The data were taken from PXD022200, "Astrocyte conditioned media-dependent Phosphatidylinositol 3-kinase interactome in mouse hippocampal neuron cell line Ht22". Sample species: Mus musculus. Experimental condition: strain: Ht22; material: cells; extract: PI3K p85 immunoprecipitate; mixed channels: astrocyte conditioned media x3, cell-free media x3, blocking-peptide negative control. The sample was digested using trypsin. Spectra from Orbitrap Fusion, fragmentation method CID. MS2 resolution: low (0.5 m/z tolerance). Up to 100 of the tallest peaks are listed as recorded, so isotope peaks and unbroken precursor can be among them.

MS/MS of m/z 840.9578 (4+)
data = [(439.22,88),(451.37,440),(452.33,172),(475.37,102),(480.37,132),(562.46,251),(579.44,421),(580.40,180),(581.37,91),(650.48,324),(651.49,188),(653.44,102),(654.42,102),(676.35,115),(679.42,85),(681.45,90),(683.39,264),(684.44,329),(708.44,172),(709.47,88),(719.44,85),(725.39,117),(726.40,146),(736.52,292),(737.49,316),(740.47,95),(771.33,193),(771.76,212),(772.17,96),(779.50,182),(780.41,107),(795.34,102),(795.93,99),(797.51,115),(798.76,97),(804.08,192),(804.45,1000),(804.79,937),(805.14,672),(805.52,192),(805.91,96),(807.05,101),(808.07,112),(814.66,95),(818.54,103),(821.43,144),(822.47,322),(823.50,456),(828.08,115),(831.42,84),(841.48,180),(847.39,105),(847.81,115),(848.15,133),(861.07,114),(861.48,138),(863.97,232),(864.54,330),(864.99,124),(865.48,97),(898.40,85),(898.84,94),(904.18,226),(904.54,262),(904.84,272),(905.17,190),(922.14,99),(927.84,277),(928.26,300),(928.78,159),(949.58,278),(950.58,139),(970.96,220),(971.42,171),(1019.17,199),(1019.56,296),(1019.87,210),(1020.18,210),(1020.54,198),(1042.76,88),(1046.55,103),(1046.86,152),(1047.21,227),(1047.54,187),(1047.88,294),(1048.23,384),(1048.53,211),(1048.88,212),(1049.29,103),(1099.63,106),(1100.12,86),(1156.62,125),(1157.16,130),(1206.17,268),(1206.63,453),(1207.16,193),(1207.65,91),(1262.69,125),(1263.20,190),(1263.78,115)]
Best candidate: (+304.21)-N(+0.98)GFIQSLK(+304.21)DDPSQSANVLGEAQK(+304.21) as its M+1 isotope
Probability: 50%
Could also be: (+304.21)-N(+0.98)GFIQSLK(+304.21)DDPSQSAN(+0.98)VLGEAQK(+304.21) (25%); (+304.21)-N(+0.98)GFIQSLK(+304.21)DDPSQ(+0.98)SANVLGEAQK(+304.21) (5%); none of these (20%)
Labelled peaks, assuming the first: 451.37 y1, 452.33 y1 isotope, 579.44 y2, 580.40 y2 isotope, 650.48 y3, 719.44 b4-H2O, 737.49 b4, 779.50 y4, 780.41 y4 isotope, 807.05 b9 2+, 818.54 y5-H2O, 864.54 b10 2+, 949.58 y6, 950.58 y6 isotope, 1099.63 b15 2+, 1156.62 b16 2+, 1206.63 b17 2+, 1262.69 b18 2+